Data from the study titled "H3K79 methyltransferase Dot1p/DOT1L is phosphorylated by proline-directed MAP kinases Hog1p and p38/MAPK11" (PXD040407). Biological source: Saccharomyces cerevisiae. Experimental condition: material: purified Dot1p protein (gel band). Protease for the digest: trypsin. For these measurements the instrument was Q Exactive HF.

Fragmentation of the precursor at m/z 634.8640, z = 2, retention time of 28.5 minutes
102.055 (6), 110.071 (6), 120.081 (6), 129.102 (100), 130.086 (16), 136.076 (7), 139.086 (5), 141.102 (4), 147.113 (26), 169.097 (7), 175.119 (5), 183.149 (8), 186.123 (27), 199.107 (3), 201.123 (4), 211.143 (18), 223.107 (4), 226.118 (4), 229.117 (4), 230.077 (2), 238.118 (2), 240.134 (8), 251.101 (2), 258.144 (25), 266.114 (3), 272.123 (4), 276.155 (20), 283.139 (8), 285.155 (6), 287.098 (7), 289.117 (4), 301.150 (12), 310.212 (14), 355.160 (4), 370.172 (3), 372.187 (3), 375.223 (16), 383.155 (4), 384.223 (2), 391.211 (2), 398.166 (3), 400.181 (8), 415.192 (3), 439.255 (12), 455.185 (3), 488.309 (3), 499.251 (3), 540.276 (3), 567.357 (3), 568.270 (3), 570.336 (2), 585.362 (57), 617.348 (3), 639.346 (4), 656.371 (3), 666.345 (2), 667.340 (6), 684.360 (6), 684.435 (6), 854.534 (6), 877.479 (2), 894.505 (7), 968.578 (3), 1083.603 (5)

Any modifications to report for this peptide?
None.

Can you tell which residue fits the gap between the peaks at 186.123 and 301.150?
The distance between the peaks is 115.027, which fits the residue mass of aspartate (D), 115.027.

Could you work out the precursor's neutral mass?
Result 1267.713 Da; calc: (m/z − 1.00728) × 2.

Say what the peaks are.
147.113: y_1, 276.155: y_2, 375.223: y_3, 488.309: y_4, 585.362: y_5, 684.435: y_6, 854.534: y_8, 968.578: y_9, 1083.603: y_10, 186.123: b_2, 301.150: b_3, 415.192: b_4, 684.360: b_7, 391.211: b_8++, 894.505: b_9, 129.102: y_1-H2O, 130.086: y_1-NH3, 258.144: y_2-H2O, 567.357: y_5-H2O, 169.097: b_2-NH3, 283.139: b_3-H2O, 398.166: b_4-NH3, 455.185: b_5-NH3, 568.270: b_6-NH3, 666.345: b_7-H2O, 667.340: b_7-NH3, 877.479: b_9-NH3, 656.371: a_7, 183.149: int. PL-CO, 201.123: int. VE-CO, 211.143: int. PL, 229.117: int. VE, 230.077: int. DN, 285.155: int. NGL, 287.098: int. DNG, 310.212: int. LVP, 384.223: int. NGLV, 400.181: int. DNGL, 439.255: int. PLVE, 102.055: imm E

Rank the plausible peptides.
GKDNGLVPLVEK (99%)

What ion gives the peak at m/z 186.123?
It is b_2 at m/z 186.123: the first 2 residues (GK), charge 1+.

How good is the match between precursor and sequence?
Using the theoretical m/z of 634.8641, one obtains an error of -0.1 ppm.

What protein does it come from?
Histone-lysine N-methyltransferase, H3 lysine-79 specific (DOT1, Q04089), residues 88 to 99.